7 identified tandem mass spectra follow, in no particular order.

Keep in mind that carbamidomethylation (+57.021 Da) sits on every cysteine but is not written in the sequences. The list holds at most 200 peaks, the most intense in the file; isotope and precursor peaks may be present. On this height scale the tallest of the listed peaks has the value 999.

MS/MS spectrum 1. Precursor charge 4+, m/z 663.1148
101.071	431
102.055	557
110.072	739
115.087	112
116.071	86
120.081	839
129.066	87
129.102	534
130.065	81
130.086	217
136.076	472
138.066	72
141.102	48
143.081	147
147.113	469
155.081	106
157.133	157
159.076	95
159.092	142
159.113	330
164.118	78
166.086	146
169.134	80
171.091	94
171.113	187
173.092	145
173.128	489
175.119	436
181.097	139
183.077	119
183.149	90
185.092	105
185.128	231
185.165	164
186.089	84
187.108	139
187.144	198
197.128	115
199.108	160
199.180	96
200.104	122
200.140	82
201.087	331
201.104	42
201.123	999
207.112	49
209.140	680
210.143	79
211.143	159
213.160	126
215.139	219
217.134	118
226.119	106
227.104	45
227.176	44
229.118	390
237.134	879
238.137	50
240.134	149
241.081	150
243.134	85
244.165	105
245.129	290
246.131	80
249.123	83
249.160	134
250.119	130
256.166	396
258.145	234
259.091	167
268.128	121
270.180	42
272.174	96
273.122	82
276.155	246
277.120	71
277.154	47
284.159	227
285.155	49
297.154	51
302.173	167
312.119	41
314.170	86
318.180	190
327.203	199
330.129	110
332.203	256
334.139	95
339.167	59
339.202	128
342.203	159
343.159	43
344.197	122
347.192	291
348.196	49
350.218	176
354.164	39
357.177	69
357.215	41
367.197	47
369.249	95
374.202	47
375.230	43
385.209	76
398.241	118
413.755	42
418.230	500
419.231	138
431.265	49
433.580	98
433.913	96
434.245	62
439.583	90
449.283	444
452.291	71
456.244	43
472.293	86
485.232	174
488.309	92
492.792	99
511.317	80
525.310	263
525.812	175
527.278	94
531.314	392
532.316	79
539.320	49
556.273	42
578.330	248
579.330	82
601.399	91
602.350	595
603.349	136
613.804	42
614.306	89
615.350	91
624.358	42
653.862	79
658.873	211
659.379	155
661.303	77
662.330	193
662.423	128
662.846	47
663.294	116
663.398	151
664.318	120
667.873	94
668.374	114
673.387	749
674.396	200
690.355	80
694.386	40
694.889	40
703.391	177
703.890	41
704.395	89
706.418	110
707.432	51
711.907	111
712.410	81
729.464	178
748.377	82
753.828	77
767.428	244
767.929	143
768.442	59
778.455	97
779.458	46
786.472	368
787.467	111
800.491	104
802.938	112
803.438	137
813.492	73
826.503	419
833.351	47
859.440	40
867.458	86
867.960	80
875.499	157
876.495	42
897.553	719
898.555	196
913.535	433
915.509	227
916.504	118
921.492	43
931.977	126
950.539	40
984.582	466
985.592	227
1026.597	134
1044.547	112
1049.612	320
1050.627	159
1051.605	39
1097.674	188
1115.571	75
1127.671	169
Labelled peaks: 147.11 is y1 +K | 276.16 is y2 +E | 347.19 is y3 +A | 418.23 is y4 +A | 531.31 is y5 +L | 602.35 is y6 +A | 673.39 is y7 +A | 786.47 is y8 +L | 915.51 is y9 +E | 1044.55 is y10 +E | 237.13 is b2 +HV | 350.22 is b3 +L | 449.28 is b4 +V | 578.33 is b5 +E | 706.42 is b6 +K | 950.54 is b8 +PF | 1049.61 is b9 +V | 525.31 is b9(2+) | 624.36 is b11(2+) +PT | 667.87 is b12(2+) +S | 703.39 is b13(2+) +A | 767.43 is b14(2+) +Q | 802.94 is b15(2+) +A | 867.46 is b16(2+) +E | 931.98 is b17(2+) +E | 129.10 is y1-H2O | 130.09 is y1-NH3 | 258.15 is y2-H2O | 201.10 is y4-NH3(2+) | 332.20 is b3-H2O | 615.35 is b11-H2O(2+) | 658.87 is b12-H2O(2+) | 694.39 is b13-H2O(2+) | 694.89 is b13-NH3(2+) | 209.14 is a2 | 256.17 is internal LAA | 312.12 is internal AEE-H2O | 314.17 is internal ELA | 327.20 is internal AALA | 330.13 is internal AEE | 339.20 is internal VEK-H2O | 342.20 is internal LVE | 344.20 is internal PFV | 357.18 is internal PTSA | 357.22 is internal VEK | 369.25 is internal LAAL | 385.21 is internal VPTS | 472.29 is internal KPFV | 485.23 is internal PTSAQ | 556.27 is internal PTSAQA | 101.07 is imm(Q) | 102.06 is imm(E) | 110.07 is imm(H) | 120.08 is imm(F) | 210.14 is a2 13C | 238.14 is b2 13C | 348.20 is y3 13C | 419.23 is y4 13C | 525.81 is b9(2+) 13C | 532.32 is y5 13C | 579.33 is b5 13C | 603.35 is y6 13C | 659.38 is b12-H2O(2+) 13C | 668.37 is b12(2+) 13C | 674.40 is y7 13C | 703.89 is b13(2+) 13C | 767.93 is b14(2+) 13C | 803.44 is b15(2+) 13C | 867.96 is b16(2+) 13C | 916.50 is y9 13C
Proposed sequence: HVLVEKPFVPTSAQAEELAALAAEK via the M+1 peak [firm]
Elemental formula: C120H194N30O37 | Calculated monoisotopic mass: 2647.4221 Da | Intensity explained: 47% | Order not shown by the fragments: H1-V2, P7-F8, P10-T11

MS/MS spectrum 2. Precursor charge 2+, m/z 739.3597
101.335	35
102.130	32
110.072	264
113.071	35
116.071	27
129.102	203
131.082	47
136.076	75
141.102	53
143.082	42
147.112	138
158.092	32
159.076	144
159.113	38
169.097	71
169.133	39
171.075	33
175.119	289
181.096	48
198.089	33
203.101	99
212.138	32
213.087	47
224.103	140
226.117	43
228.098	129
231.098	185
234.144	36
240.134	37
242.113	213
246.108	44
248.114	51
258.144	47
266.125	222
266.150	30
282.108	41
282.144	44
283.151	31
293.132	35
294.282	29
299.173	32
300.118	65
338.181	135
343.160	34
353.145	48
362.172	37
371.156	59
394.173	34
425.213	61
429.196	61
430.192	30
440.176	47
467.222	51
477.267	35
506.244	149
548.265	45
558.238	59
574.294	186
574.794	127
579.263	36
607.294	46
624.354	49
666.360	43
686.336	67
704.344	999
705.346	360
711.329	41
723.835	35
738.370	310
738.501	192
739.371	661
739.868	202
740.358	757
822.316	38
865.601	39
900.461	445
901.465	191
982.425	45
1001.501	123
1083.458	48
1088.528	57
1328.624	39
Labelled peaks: 147.11 is y1 +K | 506.24 is y4 +TEE | 607.29 is y5 +T | 704.34 is y6 +P | 900.46 is y8 +PV | 1001.50 is y9 +T | 1088.53 is y10 +S | 159.08 is b2 +AS | 129.10 is y1-H2O | 258.14 is y2-H2O | 686.34 is y6-H2O | 242.11 is b3-H2O | 371.16 is b4-H2O | 131.08 is a2 | 429.20 is internal PTTE | 558.24 is internal PTTEE | 705.35 is y6 13C | 901.47 is y8 13C
Proposed sequence: ASTESTPVPTTEEK via the M+1 peak [firm]
Elemental formula: C61H101N15O27 | Calculated monoisotopic mass: 1475.6991 Da | Intensity explained: 37% | Order not shown by the fragments: A1-S2, T3-E4, P7-V8, T11-E13

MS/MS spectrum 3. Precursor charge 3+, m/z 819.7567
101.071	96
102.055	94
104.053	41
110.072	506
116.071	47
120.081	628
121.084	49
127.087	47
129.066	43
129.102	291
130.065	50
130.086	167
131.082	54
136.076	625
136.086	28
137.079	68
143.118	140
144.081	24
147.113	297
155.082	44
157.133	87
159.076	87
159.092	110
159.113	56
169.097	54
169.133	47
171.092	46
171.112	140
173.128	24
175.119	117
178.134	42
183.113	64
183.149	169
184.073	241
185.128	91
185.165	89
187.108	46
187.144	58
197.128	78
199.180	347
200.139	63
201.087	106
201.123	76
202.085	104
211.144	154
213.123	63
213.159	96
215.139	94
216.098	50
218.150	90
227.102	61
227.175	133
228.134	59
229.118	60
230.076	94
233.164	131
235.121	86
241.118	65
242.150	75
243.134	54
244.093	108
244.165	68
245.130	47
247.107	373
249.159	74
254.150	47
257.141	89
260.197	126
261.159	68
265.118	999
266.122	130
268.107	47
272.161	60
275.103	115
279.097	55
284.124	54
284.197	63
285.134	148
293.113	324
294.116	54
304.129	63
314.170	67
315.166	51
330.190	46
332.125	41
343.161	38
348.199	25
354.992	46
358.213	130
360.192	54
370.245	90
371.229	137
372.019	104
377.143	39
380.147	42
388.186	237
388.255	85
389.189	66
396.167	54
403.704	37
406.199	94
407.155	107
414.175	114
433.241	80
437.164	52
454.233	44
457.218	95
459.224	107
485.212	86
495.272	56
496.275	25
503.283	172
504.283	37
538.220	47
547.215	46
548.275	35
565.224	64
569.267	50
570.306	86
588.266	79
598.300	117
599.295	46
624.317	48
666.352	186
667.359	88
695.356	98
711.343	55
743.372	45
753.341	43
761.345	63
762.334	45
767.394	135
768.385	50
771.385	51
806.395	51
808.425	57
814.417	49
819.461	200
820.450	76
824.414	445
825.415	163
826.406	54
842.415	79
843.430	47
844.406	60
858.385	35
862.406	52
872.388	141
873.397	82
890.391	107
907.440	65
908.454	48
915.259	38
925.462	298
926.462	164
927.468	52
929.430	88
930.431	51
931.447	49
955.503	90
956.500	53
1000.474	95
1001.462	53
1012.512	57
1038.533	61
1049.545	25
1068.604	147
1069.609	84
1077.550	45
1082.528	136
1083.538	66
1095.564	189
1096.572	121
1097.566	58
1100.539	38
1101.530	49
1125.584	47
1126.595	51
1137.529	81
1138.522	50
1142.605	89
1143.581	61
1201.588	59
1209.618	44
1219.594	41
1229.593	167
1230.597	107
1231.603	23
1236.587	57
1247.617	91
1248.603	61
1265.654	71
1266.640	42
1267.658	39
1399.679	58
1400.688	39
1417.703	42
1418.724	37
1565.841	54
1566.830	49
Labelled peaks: 147.11 is y1 +K | 260.20 is y2 +I | 388.26 is y3 +Q | 503.28 is y4 +D | 666.35 is y5 +Y | 767.39 is y6 +T | 824.41 is y7 +G | 925.46 is y8 +T | 1095.56 is y10 +GL | 293.11 is b2 +EY | 406.20 is b3 +L | 753.34 is b6 +AEF | 1100.54 is b9 +HPL | 1247.62 is b10 +F | 1417.70 is b12 +IG | 129.10 is y1-H2O | 130.09 is y1-NH3 | 370.25 is y3-H2O | 371.23 is y3-NH3 | 403.70 is y7-H2O(2+) | 454.23 is y8-H2O(2+) | 1077.55 is y10-H2O | 275.10 is b2-H2O | 388.19 is b3-H2O | 459.22 is b4-H2O | 588.27 is b5-H2O | 872.39 is b7-H2O | 1082.53 is b9-H2O | 1229.59 is b10-H2O | 102.06 is a1 | 265.12 is a2 | 131.08 is internal TG-CO | 143.12 is internal IG-CO | 157.13 is internal LA-CO | 159.08 is internal TG | 171.11 is internal IG | 183.15 is internal PL-CO | 185.13 is internal LA | 187.14 is internal LT-CO | 197.13 is internal LT-H2O | 201.09 is internal AE | 211.14 is internal PL | 215.14 is internal LT | 216.10 is internal DQ-CO | 233.16 is internal LF-CO | 235.12 is internal HP | 242.15 is internal QI | 244.09 is internal DQ | 254.15 is internal GLT-H2O | 257.14 is internal FH-CO | 261.16 is internal LF | 272.16 is internal GLT | 279.10 is internal YD | 284.20 is internal IGL | 285.13 is internal FH | 314.17 is internal LAE | 358.21 is internal PLF | 380.15 is internal TYD | 396.17 is internal EFH-H2O | 407.16 is internal YDQ | 414.18 is internal EFH | 437.16 is internal GTYD | 485.21 is internal AEFH | 495.27 is internal FHPL | 101.07 is imm(Q) | 110.07 is imm(H) | 120.08 is imm(F) | 136.08 is imm(Y) | 121.08 is imm(F) 13C | 137.08 is imm(Y) 13C | 266.12 is a2 13C | 294.12 is b2 13C | 389.19 is b3-H2O 13C | 496.28 is internal FHPL 13C | 504.28 is y4 13C | 667.36 is y5 13C | 825.42 is y7 13C | 873.40 is b7-H2O 13C | 926.46 is y8 13C | 927.47 is y8 13C2 | 1083.54 is b9-H2O 13C | 1096.57 is y10 13C | 1097.57 is y10 13C2 | 1230.60 is b10-H2O 13C | 1231.60 is b10-H2O 13C2
Proposed sequence: EYLAEFHPLFIGLTGTYDQIK via the M+2 peak [firm]
Elemental formula: C117H171N25O33 | Calculated monoisotopic mass: 2454.2471 Da | Intensity explained: 60% | Order not shown by the fragments: E1-Y2, A4-F6, H7-L9

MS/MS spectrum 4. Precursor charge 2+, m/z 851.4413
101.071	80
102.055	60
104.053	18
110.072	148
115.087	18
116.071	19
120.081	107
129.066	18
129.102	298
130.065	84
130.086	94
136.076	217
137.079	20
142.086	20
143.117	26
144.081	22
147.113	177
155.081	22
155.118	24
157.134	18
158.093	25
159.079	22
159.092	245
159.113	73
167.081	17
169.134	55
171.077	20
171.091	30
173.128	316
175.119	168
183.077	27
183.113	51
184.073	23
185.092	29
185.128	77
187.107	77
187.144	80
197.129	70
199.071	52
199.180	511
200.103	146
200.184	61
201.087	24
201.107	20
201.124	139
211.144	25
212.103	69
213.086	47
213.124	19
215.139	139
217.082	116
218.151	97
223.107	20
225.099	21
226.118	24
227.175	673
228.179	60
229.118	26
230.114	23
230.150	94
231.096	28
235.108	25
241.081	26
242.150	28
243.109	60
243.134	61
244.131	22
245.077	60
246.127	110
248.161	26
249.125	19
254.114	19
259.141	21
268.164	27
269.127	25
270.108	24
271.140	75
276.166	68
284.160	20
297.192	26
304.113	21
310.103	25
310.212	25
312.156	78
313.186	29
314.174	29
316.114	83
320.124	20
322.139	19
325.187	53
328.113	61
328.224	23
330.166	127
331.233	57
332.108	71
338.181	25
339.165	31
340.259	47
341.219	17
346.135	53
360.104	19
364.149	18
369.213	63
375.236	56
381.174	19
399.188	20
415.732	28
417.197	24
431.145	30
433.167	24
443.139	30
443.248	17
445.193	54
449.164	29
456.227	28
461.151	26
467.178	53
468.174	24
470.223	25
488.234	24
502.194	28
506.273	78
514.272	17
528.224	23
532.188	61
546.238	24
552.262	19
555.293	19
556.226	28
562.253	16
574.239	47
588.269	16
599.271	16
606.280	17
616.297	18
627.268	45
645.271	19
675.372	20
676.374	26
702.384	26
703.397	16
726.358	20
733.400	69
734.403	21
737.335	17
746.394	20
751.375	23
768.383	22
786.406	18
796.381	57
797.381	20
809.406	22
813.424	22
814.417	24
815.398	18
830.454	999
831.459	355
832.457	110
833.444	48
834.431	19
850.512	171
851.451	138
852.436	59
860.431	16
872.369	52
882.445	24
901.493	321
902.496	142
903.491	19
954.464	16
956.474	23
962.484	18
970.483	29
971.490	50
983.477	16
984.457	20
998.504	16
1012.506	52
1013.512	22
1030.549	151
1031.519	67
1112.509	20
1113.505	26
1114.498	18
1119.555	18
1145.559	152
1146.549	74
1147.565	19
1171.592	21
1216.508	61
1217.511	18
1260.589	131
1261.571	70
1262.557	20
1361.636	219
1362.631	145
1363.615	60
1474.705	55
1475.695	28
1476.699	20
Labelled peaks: 175.12 is y1 +R | 276.17 is y2 +T | 375.24 is y3 +V | 506.27 is y4 +M | 676.37 is y6 +GI | 733.40 is y7 +G | 830.45 is y8 +P | 415.73 is y8(2+) | 901.49 is y9 +A | 1145.56 is y11 +DE | 1260.59 is y12 +D | 1361.64 is y13 +T | 1474.71 is y14 +I | 227.18 is b2 +IL | 340.26 is b3 +I | 158.09 is y1-NH3 | 259.14 is y2-NH3 | 813.42 is y8-NH3 | 199.18 is a2 | 212.10 is internal PGG | 226.12 is internal APG | 310.21 is internal LIT-H2O | 312.16 is internal ITD-H2O | 316.11 is internal DEA | 325.19 is internal PGGI | 328.22 is internal LIT | 330.17 is internal ITD | 332.11 is internal TDD | 360.10 is internal DDE | 443.25 is internal LITD | 445.19 is internal ITDD | 456.23 is internal PGGIM | 461.15 is internal TDDE | 555.29 is internal PGGIMV | 102.06 is imm(E) | 104.05 is imm(M) | 200.18 is a2 13C | 228.18 is b2 13C | 734.40 is y7 13C | 831.46 is y8 13C | 832.46 is y8 13C2 | 902.50 is y9 13C | 1362.63 is y13 13C
Proposed sequence: ILITDDEAPGGIMVTR via the M+1 peak [firm]
Elemental formula: C73H125N19O25S | Calculated monoisotopic mass: 1699.8815 Da | Intensity explained: 42% | Order not shown by the fragments: D6-E7, G11-I12

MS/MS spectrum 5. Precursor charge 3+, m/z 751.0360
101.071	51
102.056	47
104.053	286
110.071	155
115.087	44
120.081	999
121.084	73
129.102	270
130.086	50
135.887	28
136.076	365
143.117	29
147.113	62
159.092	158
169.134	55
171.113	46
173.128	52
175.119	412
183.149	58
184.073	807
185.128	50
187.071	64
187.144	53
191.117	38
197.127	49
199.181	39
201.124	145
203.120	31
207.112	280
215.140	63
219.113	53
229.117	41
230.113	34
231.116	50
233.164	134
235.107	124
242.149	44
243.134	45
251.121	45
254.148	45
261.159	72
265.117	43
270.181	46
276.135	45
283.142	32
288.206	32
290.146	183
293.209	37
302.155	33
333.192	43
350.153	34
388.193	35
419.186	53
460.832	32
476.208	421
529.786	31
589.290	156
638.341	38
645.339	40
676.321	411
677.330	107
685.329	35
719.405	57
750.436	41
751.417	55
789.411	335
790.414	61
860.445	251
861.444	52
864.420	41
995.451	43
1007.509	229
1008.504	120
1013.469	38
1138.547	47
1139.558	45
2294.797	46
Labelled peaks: 175.12 is y1 +R | 290.15 is y2 +D | 419.19 is y3 +E | 476.21 is y4 +G | 589.29 is y5 +L | 676.32 is y6 +S | 789.41 is y7 +L | 860.45 is y8 +A | 1007.51 is y9 +F | 1138.55 is y10 +M | 235.11 is b2 +AY | 1013.47 is b9 | 864.42 is b8-H2O | 995.45 is b9-H2O | 207.11 is a2 | 143.12 is internal LG-CO | 171.11 is internal LG | 173.13 is internal LS-CO | 185.13 is internal IA | 187.07 is internal GE | 191.12 is internal FA-CO | 201.12 is internal LS | 203.12 is internal MV-CO | 219.11 is internal FA | 231.12 is internal MV | 233.16 is internal FI-CO | 261.16 is internal FI | 265.12 is internal YT | 276.14 is internal QF | 350.15 is internal MFA | 101.07 is imm(Q) | 102.06 is imm(E) | 104.05 is imm(M) | 120.08 is imm(F) | 136.08 is imm(Y) | 121.08 is imm(F) 13C | 677.33 is y6 13C | 790.41 is y7 13C | 861.44 is y8 13C | 1008.50 is y9 13C | 1139.56 is y10 13C
Proposed sequence: AYTSQFIAMVMFALSLGEDR via the M+1 peak [firm]
Elemental formula: C101H156N24O30S2 | Calculated monoisotopic mass: 2249.0861 Da | Intensity explained: 69% | Order not shown by the fragments: A1-Y2, T3-M9

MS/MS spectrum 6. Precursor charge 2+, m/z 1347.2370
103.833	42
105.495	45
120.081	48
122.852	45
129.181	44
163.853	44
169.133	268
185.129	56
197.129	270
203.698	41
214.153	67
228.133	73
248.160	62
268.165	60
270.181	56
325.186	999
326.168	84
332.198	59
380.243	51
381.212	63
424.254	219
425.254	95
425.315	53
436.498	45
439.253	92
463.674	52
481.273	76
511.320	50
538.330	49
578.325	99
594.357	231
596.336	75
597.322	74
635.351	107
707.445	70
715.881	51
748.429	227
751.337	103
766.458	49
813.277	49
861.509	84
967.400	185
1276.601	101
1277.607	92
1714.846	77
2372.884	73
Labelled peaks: 248.16 is y2 +TK | 751.34 is y6 | 967.40 is y8 +SE | 1276.60 is y11 +PVI | 1714.85 is y15 | 596.34 is b6 | 766.46 is b8 +GL | 578.33 is b6-H2O | 635.35 is b7-H2O | 748.43 is b8-H2O | 861.51 is b9-H2O | 268.17 is internal APV | 270.18 is internal VGL | 325.19 is internal PVQ | 326.17 is internal PDL | 424.25 is internal PVQV | 439.25 is internal PDLI | 481.27 is internal PVQVG | 594.36 is internal PVQVGL | 597.32 is internal PVISEA | 425.25 is internal PVQV 13C | 1277.61 is y11 13C
Proposed sequence: TAPVQVGLLVPDLIPVISEAMWDTK via the M+1 peak [good]
Elemental formula: C124H202N28O36S | Calculated monoisotopic mass: 2691.4557 Da | Intensity explained: 66% | Order not shown by the fragments: T1-V6, G7-L8, L9-V10, P11-I14, P15-I17, S18-E19, A20-D23, T24-K25

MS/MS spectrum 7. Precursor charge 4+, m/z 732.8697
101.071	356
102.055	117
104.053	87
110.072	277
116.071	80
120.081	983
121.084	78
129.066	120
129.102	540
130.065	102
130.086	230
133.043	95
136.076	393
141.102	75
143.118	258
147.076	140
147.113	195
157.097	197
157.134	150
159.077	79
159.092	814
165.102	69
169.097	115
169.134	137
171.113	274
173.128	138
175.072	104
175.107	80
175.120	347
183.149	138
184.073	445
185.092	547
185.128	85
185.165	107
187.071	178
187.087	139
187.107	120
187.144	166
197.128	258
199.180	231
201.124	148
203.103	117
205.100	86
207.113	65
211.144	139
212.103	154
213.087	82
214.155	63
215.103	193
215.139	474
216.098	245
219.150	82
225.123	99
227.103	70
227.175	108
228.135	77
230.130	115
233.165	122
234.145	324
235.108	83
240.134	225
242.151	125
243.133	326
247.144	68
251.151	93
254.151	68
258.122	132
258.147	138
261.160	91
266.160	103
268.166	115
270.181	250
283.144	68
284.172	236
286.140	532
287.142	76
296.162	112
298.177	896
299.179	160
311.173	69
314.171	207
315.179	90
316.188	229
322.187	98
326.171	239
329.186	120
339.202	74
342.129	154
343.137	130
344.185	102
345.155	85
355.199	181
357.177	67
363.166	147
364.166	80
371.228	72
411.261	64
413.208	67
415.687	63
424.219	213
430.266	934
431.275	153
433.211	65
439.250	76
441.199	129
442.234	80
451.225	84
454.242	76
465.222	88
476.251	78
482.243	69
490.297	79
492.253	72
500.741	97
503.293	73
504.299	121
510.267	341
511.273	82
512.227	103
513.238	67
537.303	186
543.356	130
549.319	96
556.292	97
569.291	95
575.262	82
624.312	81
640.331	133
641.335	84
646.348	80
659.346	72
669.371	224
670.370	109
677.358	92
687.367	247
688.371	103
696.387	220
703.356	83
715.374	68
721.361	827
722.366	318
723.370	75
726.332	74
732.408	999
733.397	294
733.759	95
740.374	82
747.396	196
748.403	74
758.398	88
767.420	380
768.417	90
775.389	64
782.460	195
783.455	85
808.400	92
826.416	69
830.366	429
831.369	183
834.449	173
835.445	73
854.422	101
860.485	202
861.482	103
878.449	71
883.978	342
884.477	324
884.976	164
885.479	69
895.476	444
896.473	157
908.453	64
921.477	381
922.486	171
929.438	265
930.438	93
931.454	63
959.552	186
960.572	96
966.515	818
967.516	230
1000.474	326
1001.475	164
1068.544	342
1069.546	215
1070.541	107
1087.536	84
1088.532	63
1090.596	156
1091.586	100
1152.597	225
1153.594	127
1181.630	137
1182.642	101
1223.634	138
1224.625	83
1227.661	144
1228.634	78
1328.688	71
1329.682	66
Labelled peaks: 147.11 is y1 +K | 284.17 is y2 +H | 207.11 is y3(2+) +E | 510.27 is y4 +P | 624.31 is y5 +N | 721.36 is y6 +P | 834.45 is y7 +L | 921.48 is y8 +S | 1068.54 is y9 +F | 1181.63 is y10 +L | 175.07 is b2 +SS | 830.37 is b7 | 415.69 is b7(2+) | 929.44 is b8 +V | 465.22 is b8(2+) | 1000.47 is b9 +A | 500.74 is b9(2+) | 129.10 is y1-H2O | 130.09 is y1-NH3 | 266.16 is y2-H2O | 492.25 is y4-H2O | 703.36 is y6-H2O | 646.35 is y11-H2O(2+) | 343.14 is b3-H2O | 147.08 is a2 | 270.18 is internal VAV | 286.14 is internal DVA | 298.18 is internal SLP | 342.13 is internal PED | 345.16 is internal FSQ-H2O | 355.20 is internal KPE | 357.18 is internal AVDA | 363.17 is internal FSQ | 433.21 is internal DAVF | 441.20 is internal PEDV | 476.25 is internal FSQL | 101.07 is imm(Q) | 102.06 is imm(E) | 110.07 is imm(H) | 120.08 is imm(F) | 159.09 is imm(W) | 121.08 is imm(F) 13C | 287.14 is internal DVA 13C | 299.18 is internal SLP 13C | 364.17 is internal FSQ 13C | 511.27 is y4 13C | 722.37 is y6 13C | 723.37 is y6 13C2 | 831.37 is b7 13C | 835.45 is y7 13C | 922.49 is y8 13C | 930.44 is b8 13C | 1001.48 is b9 13C | 1069.55 is y9 13C | 1070.54 is y9 13C2 | 1182.64 is y10 13C
Proposed sequence: SSWKPEDVAVDAVFSQLFSLPNPEHK via the M+1 peak [good]
Elemental formula: C134H199N33O41 | Calculated monoisotopic mass: 2926.4501 Da | Intensity explained: 36% | Order not shown by the fragments: W3-D7, V10-Q16

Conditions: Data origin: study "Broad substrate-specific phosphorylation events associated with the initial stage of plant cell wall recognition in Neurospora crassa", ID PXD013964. The material is from Neurospora crassa. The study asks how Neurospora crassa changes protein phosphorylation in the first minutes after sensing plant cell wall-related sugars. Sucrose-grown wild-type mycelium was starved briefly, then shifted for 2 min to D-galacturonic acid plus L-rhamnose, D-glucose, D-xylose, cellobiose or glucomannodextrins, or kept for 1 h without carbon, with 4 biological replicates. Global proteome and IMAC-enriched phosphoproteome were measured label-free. Sample conditions: strain: FGSC 2489; genotype: wild type; medium: Vogel's salts, pre-grown on 2% sucrose; treatment: glucomannodextrins; dose: 2 mM; time: 2 minute. The protease used was trypsin. Measurements were performed with Q Exactive as the instrument.